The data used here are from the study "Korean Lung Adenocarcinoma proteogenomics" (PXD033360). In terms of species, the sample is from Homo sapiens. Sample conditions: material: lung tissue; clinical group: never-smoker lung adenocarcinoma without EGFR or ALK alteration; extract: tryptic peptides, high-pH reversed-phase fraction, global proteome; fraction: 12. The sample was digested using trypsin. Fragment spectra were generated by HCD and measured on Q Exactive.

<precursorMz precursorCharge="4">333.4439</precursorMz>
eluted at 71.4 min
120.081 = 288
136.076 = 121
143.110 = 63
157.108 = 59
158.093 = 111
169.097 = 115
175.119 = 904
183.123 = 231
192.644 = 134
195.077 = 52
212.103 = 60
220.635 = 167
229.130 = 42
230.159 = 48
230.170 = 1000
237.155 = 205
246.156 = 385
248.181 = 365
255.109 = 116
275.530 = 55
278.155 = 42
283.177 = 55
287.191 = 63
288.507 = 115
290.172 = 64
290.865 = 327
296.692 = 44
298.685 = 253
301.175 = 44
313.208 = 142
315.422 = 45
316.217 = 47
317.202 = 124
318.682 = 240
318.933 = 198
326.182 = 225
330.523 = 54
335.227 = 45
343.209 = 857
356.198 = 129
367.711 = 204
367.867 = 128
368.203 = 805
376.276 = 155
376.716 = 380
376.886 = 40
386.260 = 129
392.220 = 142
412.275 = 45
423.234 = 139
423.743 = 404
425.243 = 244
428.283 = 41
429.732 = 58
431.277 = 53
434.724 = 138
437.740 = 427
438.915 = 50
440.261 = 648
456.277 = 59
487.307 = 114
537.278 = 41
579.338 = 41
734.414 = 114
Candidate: (+229.16)-SRFDRPPAR
Posterior probability: 99%
Monoisotopic mass: 1329.7469 Da; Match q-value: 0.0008; Protein: Serine/arginine-rich splicing factor 7 (SRSF7, Q16629); Species: Homo sapiens; Measured neutral mass: 1329.746 Da; Residues whose order the peaks leave open: none
Matched peaks:
mz,ion
230.170,tag ion
175.119,y1
343.209,y3
368.203,b4++
440.261,y4
437.740,b5-NH3++
246.156,y2
120.081,imm(F)
298.685,y5++
326.182,y3-NH3
237.155,b2++
220.635,y4++
423.234,y4-NH3
356.198,y6++
317.202,b1
169.097,internal-PA
158.093,y1-NH3
290.172,y5-NH3++
157.108,y1-H2O
456.277,b2-NH3
429.732,y7++
229.130,y2-NH3
579.338,y5-NH3